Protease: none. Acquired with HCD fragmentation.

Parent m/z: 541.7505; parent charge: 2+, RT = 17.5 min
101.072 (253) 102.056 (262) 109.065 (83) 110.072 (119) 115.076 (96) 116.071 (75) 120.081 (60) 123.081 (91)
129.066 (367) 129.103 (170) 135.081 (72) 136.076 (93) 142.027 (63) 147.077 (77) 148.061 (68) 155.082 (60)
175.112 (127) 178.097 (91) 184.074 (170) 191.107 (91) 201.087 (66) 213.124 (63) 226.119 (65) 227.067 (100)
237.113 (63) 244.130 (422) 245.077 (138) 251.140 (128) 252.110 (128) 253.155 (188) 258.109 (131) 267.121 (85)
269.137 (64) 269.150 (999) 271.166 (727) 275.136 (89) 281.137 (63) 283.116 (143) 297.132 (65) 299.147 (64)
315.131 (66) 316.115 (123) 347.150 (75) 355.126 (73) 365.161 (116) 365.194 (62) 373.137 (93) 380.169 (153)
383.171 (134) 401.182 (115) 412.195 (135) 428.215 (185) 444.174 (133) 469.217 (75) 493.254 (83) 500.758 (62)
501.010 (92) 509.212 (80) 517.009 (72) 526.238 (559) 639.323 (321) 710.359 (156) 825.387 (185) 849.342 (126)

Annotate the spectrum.
147.077,y2 +GA
275.136,y3 +Q
412.195,y4 +H
469.217,y5 +G
526.238,y6 +G
639.323,y7 +L
710.359,y8 +A
825.387,y9 +D
129.066,b2 +GA
258.109,b3 +E
373.137,b4 +D
444.174,b5 +A
509.212,y6-NH3
355.126,b4-H2O
101.072,a2
252.110,internal-GGH
316.115,internal-AED
365.194,internal-LGGH
380.169,internal-GGHQ
102.056,imm. E
110.072,imm. H

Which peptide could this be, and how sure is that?
* GAEDALGGHQGA [almost certain, 99%]

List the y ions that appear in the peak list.
y2, y3, y4, y5, y6, y7, y8 and y9.